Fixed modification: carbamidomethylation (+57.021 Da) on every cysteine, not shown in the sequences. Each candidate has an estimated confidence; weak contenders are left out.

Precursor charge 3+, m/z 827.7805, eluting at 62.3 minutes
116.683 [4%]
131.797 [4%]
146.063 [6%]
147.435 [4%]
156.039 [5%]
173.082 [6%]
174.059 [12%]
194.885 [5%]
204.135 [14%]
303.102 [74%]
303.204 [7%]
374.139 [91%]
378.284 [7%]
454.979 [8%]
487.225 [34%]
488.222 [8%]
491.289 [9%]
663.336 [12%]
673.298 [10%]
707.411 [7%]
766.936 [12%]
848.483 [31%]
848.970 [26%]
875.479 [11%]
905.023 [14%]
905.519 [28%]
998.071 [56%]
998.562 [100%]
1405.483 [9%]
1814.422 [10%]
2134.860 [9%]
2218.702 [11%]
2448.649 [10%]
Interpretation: (+42.01)-MEAIWLYQFRLIVIGDSTVGK (firm, 99%)
Formula: C116H181N27O31S | Theoretical neutral mass: 2480.3138 Da | Matched intensity: 64% | Backbone bonds with an ion: 12 of 20 | From protein: Ras-related protein Rab-39B (RAB39B, Q96DA2) | Observed mass: 2480.320 Da | Stretches of unproven order: Q8-I12, V13-I14, G15-D16, S17-T18, G20-K21
Fragment matches: y2 at 204.135, y3 at 303.204, y5 at 491.289, y7 at 663.336, y9 at 875.479, y14^2 at 766.936, y15^2 at 848.483, y16^2 at 905.023, y17^2 at 998.071, b1 at 174.059, b2 at 303.102, b3 at 374.139, b4 at 487.225, b5 at 673.298, a1 at 146.063, y16^2+i at 905.519

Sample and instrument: Sample: Homo sapiens. Proteins were proteolysed with trypsin. Peptides were fragmented with HCD.